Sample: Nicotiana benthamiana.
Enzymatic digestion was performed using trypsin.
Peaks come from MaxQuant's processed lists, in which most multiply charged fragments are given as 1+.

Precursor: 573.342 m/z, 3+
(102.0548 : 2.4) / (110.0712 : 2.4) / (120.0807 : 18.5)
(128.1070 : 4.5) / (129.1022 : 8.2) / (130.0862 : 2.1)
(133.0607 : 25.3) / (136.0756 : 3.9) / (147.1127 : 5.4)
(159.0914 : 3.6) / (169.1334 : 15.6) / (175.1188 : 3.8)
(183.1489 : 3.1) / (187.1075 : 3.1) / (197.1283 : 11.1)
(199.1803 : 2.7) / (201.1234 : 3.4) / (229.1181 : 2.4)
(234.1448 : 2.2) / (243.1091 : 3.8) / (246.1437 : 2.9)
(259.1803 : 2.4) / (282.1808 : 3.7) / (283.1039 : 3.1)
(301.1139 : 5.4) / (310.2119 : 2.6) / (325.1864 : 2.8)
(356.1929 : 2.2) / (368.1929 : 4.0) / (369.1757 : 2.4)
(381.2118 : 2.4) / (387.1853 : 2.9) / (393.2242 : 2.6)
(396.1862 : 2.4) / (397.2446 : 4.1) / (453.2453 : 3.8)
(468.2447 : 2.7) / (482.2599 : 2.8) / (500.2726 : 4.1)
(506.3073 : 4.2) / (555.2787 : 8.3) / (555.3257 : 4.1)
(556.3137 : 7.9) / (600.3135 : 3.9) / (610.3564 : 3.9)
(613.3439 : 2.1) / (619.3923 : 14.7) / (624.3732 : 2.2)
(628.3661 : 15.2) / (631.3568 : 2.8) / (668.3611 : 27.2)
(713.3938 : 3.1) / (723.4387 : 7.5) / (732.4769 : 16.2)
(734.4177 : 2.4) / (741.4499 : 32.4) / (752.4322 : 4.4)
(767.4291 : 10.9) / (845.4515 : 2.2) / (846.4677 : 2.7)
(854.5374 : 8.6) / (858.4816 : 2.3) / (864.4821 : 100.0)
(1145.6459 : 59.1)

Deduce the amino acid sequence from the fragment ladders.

The 3+ precursor ion, m/z 573.342, has neutral mass 1717.004 Da.

We read the y series from the C-terminus, starting from water plus a proton (19.018):
y1 147.1127: +128.0949 = K
y2 234.1448: +87.0321 = S
y3 381.2118: +147.0670 = F
y4 468.2447: +87.0329 = S
y5 555.2787: +87.0340 = S
y6 668.3611: +113.0824 = L/I
y7 767.4291: +99.0680 = V
y8 864.4821: +97.0530 = P
End of the y ladder to MH+: 853.53 = a gap, not read here

Reading the b ions from the N-terminus, with a proton (1.007) as the start:
b 628.3661: +627.3588 = a gap, not read here
b 741.4499: +113.0838 = L/I
b 854.5374: +113.0875 = L/I

So far the sequence reads [gap 627.3588]LLPVLSSFSK, with masses in place of the unread parts. Leu and Ile weigh the same, so both are written L.

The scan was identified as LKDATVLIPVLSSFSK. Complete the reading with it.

627.3588 Da is LKDATV, whose residues add up to 627.359.
Calculated mass 1717.003 Da; observed 1717.004 Da.

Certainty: almost certain
Marked peaks: F immonium at 120.08, y1-H2O at 129.10, y1-NH3 at 130.09, y1 at 147.11, int(PV-CO) at 169.13, int(PV) at 197.13, int(TV) at 201.12, y2 at 234.14, int(IPV) at 310.21, y3 at 381.21, int(DATV) at 387.19, int(PVLS) at 397.24, y4 at 468.24, y5 at 555.28, b6-H2O at 610.36, b6 at 628.37, y6 at 668.36, b7-H2O at 723.44, b7 at 741.45, y7 at 767.43, y8-H2O at 846.47, b8 at 854.54, y8 at 864.48